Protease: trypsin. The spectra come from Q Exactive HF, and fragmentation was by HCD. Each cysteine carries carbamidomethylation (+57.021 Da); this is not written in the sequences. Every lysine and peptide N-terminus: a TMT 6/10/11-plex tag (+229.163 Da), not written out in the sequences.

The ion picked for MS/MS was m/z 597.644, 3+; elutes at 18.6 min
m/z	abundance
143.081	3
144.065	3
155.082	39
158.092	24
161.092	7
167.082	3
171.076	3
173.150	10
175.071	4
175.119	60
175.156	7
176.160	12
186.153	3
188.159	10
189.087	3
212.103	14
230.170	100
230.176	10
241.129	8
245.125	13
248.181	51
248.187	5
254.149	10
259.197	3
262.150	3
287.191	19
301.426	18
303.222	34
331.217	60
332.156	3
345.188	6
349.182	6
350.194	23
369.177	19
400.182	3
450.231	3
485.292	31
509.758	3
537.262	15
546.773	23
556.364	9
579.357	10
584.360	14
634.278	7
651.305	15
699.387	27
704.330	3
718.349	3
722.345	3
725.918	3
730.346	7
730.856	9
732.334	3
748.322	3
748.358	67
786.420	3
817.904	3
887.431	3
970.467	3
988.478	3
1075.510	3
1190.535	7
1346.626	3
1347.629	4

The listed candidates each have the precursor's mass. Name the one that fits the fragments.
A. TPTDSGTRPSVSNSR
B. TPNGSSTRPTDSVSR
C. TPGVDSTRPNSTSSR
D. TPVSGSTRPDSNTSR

The answer is C, TPGVDSTRPNSTSSR.

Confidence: 99%
Assigned peaks:
y1 175.119
y2 262.150
y3 349.182
y4 450.231
y5 537.262
y6 651.305
y7 748.358
y10²⁺ 546.773
y14²⁺ 730.856
b1 331.217
b3 485.292
b4 584.360
b5 699.387
b6 786.420
y1-NH3 158.092
y2-NH3 245.125
y3-NH3 332.156
y6-NH3 634.278
y7-H2O 730.346
y8-NH3 887.431
y9-NH3 988.478
y10-NH3 1075.510
y11-NH3 1190.535
y13-NH3 1346.626
y14-NH3²⁺ 722.345
a1 303.222
a4 556.364
internal PG 155.082
internal ST-CO 161.092
internal ST-H2O 171.076
internal SS 175.071
internal ST 189.087
internal PN 212.103
internal PGV 254.149
internal STR 345.188
internal PGVD 369.177
internal PNST 400.182
intact tag 230.170
y13-NH3 13C 1347.629